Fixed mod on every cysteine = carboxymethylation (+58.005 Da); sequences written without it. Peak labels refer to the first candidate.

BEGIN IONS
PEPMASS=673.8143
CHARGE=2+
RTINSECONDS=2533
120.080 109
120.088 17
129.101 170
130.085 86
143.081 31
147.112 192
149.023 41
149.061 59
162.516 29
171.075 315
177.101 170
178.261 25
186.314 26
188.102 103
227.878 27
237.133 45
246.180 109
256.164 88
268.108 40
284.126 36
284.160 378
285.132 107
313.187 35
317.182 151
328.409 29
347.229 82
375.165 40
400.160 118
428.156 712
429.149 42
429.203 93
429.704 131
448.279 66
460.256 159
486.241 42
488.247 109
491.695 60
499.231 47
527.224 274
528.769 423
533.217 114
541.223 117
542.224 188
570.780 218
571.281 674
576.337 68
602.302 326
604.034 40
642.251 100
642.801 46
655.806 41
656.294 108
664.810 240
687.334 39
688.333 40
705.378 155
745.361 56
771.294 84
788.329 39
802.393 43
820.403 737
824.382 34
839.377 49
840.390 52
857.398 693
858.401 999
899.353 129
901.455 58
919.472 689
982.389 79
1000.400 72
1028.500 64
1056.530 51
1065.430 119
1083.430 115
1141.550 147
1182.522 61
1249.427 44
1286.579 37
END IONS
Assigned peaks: y1 +K = 147.112 | y2 +V = 246.180 | y3 +T = 347.229 | y4 +T = 448.279 | y5 +Q = 576.337 | y6 +E = 705.378 | y7 +D = 820.403 | y8 +V = 919.472 | y9 +H = 1056.530 | y9^2 = 528.769 | y10^2 +F = 602.302 | b3 +[Formyl]-DFH = 428.156 | b4 +V = 527.224 | b5 +D = 642.251 | b6 +E = 771.294 | b7 +Q = 899.353 | b8 +T = 1000.400 | y1-18 = 129.101 | y1-17 = 130.085 | y7-18 = 802.393 | y8-18 = 901.455 | b8-18 = 982.389 | b8-18^2 = 491.695 | b9-18 = 1083.430 | b9-18^2 = 542.224 | a3 = 400.160 | a4 = 499.231 | parent-18^2 = 664.810 | int. HV = 237.133 | int. FH = 285.132 | imm(F) = 120.080
Candidate: [Formyl]-DFHVDEQTTVK - 85% or another sequence or form - 15%
Mods: formylation on the N-terminus
Chemical formula: C58H87N15O22
Precursor mass error: -0.7 ppm
Backbone bonds with an ion: 10 of 10
Source protein: Alpha-1-antiproteinase (SERPINA1, P34955)
Residues: 229-239
Neutral mass: 1345.614 Da
Residues the ladder does not order: none

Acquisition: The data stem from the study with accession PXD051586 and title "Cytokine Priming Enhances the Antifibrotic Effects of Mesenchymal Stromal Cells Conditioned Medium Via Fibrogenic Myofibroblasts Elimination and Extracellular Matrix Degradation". The origin of the sample is Homo sapiens. Recorded for this sample: strain: adipose-derived mesenchymal stromal cells; material: conditioned medium; treatment: none (resting); extract: proteins retained on 3 kDa filter. The protease used was trypsin. Note that the instrument was Orbitrap Fusion.